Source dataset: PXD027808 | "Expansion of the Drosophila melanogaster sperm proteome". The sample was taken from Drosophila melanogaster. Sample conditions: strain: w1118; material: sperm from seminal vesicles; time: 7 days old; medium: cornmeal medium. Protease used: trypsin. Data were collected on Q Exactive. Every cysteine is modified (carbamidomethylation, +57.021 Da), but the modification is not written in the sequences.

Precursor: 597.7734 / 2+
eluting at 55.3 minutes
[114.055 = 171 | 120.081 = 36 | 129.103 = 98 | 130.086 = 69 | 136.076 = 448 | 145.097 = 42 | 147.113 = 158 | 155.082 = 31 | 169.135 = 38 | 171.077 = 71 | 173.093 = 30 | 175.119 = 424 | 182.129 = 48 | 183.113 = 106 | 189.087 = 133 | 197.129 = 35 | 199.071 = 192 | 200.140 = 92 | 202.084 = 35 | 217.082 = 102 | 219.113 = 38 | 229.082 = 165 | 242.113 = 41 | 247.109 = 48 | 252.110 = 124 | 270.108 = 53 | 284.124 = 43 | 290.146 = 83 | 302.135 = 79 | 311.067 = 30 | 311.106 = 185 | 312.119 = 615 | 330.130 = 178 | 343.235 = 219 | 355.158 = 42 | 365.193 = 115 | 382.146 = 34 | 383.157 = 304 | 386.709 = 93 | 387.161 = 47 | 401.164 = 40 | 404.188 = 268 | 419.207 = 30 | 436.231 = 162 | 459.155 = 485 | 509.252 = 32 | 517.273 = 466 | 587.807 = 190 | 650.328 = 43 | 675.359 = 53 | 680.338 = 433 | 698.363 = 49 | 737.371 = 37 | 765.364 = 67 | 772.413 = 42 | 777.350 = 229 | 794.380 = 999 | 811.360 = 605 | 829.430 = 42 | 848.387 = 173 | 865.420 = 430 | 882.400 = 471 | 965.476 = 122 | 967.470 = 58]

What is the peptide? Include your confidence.
* [+42.0106]-ADTANYINDR - 99%

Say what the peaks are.
114.055 b1+, 136.076 immonium Y, 145.097 int(TA-CO), 155.082 int(TA-H2O), 173.093 int(TA), 175.119 y1+, 189.087 int(DT-CO), 199.071 int(DT-H2O), 217.082 int(DT), 229.082 b2+, 290.146 y2+, 302.135 a3+, 312.119 b3-H2O+, 330.130 b3+, 383.157 b4-H2O+, 387.161 y3-NH3+, 401.164 b4+, 404.188 y3+, 517.273 y4+, 680.338 y5+, 777.350 y6-NH3+, 794.380 y6+, 848.387 y7-NH3+, 865.420 y7+

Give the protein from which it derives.
Bax inhibitor 1 (BI-1, Q9VSH3), residues 2 to 11.

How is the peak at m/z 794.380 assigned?
Ion y6+ is the peak at m/z 794.380: the last 6 residues (NYINDR), charge 1+.

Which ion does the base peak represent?
The ion y6+ accounts for m/z 794.380: the last 6 residues (NYINDR), charge 1+.